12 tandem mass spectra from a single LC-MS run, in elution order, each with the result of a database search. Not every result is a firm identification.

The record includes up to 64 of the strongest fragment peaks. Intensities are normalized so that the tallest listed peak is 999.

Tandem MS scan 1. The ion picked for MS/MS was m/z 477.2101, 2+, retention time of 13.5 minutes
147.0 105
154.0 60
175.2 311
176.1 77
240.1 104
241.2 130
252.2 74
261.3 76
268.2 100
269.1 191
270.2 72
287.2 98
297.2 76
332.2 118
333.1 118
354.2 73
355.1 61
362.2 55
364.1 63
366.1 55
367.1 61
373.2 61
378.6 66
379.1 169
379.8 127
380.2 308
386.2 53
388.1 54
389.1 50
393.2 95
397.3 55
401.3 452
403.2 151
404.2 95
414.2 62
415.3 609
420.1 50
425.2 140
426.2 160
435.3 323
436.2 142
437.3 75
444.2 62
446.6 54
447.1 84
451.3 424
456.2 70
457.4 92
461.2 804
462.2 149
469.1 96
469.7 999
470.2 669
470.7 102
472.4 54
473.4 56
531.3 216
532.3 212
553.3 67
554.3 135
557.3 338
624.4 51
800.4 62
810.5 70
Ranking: not identified

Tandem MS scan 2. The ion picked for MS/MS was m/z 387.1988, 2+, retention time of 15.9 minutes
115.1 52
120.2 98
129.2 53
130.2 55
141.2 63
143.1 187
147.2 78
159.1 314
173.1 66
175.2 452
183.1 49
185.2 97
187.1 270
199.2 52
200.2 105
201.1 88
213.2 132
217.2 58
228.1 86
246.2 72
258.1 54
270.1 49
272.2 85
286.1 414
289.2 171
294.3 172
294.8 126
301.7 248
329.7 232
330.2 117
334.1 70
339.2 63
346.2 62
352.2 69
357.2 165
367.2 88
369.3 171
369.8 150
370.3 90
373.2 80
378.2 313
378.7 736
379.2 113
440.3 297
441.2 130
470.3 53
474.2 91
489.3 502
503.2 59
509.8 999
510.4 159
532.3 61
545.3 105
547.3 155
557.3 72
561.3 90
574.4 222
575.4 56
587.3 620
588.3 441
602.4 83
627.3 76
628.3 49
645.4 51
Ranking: unknown

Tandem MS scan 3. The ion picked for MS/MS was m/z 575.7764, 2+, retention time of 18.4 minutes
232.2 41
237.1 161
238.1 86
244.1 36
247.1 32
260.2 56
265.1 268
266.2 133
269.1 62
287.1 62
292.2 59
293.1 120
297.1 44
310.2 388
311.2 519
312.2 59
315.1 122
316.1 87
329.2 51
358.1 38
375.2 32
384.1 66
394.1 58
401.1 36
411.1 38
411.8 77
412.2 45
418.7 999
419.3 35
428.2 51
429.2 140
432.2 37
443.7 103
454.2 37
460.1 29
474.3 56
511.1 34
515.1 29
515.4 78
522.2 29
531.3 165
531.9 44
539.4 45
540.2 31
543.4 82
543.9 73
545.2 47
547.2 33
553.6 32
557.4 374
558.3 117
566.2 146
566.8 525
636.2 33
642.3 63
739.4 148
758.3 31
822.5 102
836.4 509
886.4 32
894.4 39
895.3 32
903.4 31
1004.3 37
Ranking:
1. EGGAPPPPSGER: strong
Modified residues: none; Mass error: -2.8 ppm; Backbone bonds with an ion: 5 of 11; Protein's organism: Prymnesium parvum; Residues whose order the peaks leave open: E1-G3, P8-R12
Annotation:
| m/z | ion |
|---|---|
| 244.1 | b3 |
| 297.1 | b4-H2O |
| 315.1 | b4 |
| 384.1 | a5 |
| 394.1 | b5-H2O |
| 412.2 | b5 |
| 418.7 | y8(2+) |
| 545.2 | y5 |
| 566.8 | prec-H2O(2+) |
| 642.3 | y6 |
| 739.4 | y7 |
| 836.4 | y8 |

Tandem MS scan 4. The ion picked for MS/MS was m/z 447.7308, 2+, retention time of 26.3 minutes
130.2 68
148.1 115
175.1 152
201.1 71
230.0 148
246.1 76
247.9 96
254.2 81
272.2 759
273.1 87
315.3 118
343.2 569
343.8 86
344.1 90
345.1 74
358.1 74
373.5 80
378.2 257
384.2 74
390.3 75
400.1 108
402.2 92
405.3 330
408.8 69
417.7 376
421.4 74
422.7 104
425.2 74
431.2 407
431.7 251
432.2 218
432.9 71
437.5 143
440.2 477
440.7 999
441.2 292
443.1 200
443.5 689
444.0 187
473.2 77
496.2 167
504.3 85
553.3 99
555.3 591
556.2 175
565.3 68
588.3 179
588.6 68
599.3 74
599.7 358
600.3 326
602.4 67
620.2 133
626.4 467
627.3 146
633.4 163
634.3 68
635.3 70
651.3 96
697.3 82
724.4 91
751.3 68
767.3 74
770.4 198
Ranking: unknown

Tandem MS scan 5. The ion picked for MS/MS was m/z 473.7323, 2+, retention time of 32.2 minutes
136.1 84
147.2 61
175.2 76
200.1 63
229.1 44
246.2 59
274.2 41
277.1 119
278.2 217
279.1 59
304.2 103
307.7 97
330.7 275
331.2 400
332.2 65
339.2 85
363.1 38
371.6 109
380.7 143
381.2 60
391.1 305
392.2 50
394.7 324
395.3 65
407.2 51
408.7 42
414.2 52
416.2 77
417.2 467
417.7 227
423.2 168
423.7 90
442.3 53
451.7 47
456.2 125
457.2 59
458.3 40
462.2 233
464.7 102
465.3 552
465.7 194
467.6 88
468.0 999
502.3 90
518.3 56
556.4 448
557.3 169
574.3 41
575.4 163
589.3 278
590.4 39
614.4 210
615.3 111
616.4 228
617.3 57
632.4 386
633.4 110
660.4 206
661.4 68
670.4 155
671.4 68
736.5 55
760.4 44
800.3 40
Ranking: unidentified

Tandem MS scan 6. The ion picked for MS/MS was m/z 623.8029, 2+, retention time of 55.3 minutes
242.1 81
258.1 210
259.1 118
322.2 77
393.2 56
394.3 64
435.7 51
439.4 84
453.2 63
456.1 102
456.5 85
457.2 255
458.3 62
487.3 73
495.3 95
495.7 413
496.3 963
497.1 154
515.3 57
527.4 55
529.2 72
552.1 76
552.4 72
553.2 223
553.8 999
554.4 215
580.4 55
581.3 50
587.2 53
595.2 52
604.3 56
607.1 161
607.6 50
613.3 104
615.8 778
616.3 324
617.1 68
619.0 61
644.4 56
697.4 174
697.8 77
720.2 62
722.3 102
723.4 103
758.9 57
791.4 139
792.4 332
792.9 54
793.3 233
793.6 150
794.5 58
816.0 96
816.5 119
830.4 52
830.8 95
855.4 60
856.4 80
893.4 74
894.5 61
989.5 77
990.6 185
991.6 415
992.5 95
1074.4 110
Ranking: unassigned

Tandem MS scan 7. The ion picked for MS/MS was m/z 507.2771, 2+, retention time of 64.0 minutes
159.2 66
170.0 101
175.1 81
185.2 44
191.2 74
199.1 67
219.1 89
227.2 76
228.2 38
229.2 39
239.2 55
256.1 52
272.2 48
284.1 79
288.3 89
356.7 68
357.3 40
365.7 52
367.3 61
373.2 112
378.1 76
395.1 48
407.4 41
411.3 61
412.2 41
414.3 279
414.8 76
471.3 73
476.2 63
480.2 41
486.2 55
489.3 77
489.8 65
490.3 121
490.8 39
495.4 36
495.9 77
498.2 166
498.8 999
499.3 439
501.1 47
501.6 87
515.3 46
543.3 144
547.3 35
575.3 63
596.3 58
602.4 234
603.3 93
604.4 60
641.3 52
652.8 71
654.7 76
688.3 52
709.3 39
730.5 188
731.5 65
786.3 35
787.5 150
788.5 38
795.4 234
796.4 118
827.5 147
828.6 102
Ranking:
1. LDELGLTPR: weak
2. LWGGGLASPR: very weak
Another sequence also explains some of the peaks.
Annotation, assuming the first:
| m/z | ion |
|---|---|
| 175.1 | y1 |
| 229.2 | b2 |
| 373.2 | y3 |
| 471.3 | b4 |
| 486.2 | y4 |
| 498.8 | prec-H2O(2+) |
| 543.3 | y5 |
| 641.3 | b6 |

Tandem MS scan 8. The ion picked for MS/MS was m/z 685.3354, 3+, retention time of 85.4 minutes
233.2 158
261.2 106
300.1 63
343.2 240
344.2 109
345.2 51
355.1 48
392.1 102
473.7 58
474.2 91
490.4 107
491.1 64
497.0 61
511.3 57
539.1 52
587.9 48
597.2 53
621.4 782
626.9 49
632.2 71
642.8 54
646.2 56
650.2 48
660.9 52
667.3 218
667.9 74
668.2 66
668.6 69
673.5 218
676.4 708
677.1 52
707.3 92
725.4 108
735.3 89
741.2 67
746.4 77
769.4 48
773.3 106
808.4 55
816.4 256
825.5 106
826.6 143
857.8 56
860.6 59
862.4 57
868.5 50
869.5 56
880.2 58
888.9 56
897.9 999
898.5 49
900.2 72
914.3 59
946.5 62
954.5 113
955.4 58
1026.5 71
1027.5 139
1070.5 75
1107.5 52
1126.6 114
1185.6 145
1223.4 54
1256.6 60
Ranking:
1. NSTLTSLYLGGNQLGDESGK: very weak
Annotation:
| m/z | ion |
|---|---|
| 474.2 | y9(2+) |
| 587.9 | y12(2+) |
| 769.4 | y15(2+) |
| 816.4 | y8-NH3 |
| 862.4 | b8-H2O |
| 954.5 | b19(2+) |
| 1107.5 | b11 |

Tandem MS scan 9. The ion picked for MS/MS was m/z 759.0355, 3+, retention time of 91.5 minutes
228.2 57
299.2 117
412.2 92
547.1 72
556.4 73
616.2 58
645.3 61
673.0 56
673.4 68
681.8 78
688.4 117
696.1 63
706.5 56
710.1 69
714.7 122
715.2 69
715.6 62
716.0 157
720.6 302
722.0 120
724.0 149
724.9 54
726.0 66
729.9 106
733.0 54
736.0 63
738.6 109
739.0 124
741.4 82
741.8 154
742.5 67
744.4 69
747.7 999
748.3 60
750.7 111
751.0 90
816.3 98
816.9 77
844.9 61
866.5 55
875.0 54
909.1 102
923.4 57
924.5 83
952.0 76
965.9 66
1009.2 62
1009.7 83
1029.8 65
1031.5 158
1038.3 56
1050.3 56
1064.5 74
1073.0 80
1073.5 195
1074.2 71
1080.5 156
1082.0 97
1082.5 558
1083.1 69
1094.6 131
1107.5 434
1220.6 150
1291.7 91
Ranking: none found

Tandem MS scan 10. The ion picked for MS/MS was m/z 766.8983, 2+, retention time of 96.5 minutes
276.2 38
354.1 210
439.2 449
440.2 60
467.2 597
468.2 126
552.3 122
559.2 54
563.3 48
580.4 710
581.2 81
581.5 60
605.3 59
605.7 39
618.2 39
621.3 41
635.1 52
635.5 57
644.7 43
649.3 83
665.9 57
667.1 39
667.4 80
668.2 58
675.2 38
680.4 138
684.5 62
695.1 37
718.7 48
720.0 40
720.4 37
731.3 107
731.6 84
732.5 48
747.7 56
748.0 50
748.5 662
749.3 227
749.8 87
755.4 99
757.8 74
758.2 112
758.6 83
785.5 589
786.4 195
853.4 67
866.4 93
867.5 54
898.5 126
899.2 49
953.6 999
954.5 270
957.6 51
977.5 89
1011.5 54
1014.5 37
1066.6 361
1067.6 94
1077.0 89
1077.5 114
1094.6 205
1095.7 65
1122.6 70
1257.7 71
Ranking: no peptide assigned

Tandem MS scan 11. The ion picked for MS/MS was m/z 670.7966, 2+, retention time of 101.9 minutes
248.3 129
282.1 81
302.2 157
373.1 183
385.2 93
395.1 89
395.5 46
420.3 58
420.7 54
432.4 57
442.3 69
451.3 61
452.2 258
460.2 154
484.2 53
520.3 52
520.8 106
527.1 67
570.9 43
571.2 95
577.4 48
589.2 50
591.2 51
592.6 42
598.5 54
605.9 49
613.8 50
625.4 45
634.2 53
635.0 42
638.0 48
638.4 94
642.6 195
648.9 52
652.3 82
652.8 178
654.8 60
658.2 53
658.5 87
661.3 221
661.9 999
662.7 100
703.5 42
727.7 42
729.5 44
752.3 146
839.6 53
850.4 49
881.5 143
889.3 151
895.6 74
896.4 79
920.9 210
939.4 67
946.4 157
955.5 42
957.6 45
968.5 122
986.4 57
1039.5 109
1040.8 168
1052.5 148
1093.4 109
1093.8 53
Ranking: no reliable match

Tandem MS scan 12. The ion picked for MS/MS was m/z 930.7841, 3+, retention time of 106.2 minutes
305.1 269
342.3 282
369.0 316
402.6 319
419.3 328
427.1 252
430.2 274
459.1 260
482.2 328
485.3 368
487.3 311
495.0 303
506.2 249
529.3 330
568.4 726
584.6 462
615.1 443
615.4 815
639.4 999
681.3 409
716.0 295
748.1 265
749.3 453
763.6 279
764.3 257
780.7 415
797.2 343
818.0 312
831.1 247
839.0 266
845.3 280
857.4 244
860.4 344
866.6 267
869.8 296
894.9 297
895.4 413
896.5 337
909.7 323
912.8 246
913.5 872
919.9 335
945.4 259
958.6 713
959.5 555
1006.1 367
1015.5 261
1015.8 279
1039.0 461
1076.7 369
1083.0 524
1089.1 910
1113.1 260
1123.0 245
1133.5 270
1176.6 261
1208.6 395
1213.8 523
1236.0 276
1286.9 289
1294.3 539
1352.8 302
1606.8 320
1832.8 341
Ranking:
1. AAMM[Oxidation]GITGM[Oxidation]VVHESLTGNPVFPIGESL: very weak
2. AAM[Oxidation]MGITGM[Oxidation]VVHESLTGNPVFPIGESL: very weak
3. AAM[Oxidation]M[Oxidation]GITGMVVHESLTGNPVFPIGESL: very weak
Too few site-determining ions to place the modification firmly.
Annotation, assuming the first:
| m/z | ion |
|---|---|
| 615.4 | y6 |
| 681.3 | b13(2+) |
| 749.3 | b8 |
| 780.7 | b15(2+) |
| 958.6 | y9 |
| 959.5 | y9 iso1 |
| 1015.5 | b20(2+) |
| 1176.6 | y23-H2O(2+) |
| 1286.9 | b25(2+) |
| 1832.8 | b18 |

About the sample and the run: Sample: Prymnesium parvum. Conditions of this sample: strain: 12B1; material: lyophilized cell pellet; extract: tryptic peptides (urea/SDS lysate). The peptides come from proteins digested with trypsin. Instrument: Orbitrap Fusion, CID. MS2 resolution: low (0.5 m/z tolerance).